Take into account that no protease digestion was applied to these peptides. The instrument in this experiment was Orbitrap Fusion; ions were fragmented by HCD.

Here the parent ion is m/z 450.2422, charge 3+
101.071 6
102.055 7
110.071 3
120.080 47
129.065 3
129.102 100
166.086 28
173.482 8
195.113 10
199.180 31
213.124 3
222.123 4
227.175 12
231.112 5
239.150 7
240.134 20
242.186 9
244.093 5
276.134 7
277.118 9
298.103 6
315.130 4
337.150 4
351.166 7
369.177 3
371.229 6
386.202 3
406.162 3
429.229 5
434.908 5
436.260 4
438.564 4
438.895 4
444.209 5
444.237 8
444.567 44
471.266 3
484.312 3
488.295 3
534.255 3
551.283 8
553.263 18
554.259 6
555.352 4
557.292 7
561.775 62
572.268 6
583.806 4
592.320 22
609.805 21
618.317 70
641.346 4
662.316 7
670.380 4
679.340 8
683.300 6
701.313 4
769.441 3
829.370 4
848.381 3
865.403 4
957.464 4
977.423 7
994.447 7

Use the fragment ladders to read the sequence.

With m/z 450.2422 and charge 3+, the precursor has a neutral mass of 1347.705 Da.

y ions: C-terminus first, starting mass water plus a proton (19.018):
y1 166.086: +147.068 = F
y? 551.283: +385.197 = a stretch of undetermined residues
y? 679.340: +128.057 = Q
y? 865.403: +186.063 = a gap that may be W, or A + D, or E + G (this step gives no order)
y? 994.447: +129.044 = E
End of the y ladder to MH+: 354.27 = a stretch of undetermined residues

From a start of one proton (1.007), the b ions read from the N-terminal end:
b2 227.175: +226.168 = maybe L/I + L/I
b4 484.312: +257.137 = a gap that may be E + K, or R + T (this step gives no order)
b5 555.352: +71.040 = A
b6 670.380: +115.028 = D

Given the precursor mass, the b ion at 227.175 and the y ion at 994.447 break bonds that are 128.10 apart: K

Sequence with mass gaps: [226.168]KEADQ[385.197]F.

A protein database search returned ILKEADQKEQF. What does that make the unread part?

The gap of 226.168 is IL, calculated 226.168.
The gap of 385.197 is KEQ, calculated 385.196.
Whole peptide: calculated 1347.703 Da, measured 1347.705.

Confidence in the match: firm
Fragment assignments: y(1) (166.086), y(4) (551.283), y(5) (679.340), y(7) (865.403), y(8) (994.447), y(9) 2+ (561.775), y(10) 2+ (618.317), b(2) (227.175), b(4) (484.312), b(5) (555.352), b(6) (670.380), b(10) 2+ (592.320), y(2)-H2O (276.134), y(2)-NH3 (277.118), y(3)-NH3 (406.162), y(4)-NH3 (534.255), y(5)-NH3 (662.316), y(7)-NH3 (848.381), y(8)-NH3 (977.423), y(9)-NH3 2+ (553.263), y(10)-NH3 2+ (609.805), b(10)-NH3 2+ (583.806), a(2) (199.180), p-H2O 3+ (444.237), p-NH3 3+ (444.567), internal LK (242.186), internal DQ (244.093), internal ADQ (315.130), internal LKE (371.229), internal QKE (386.202), internal KEAD (444.209), imm Q (101.071), imm E (102.055), imm F (120.080)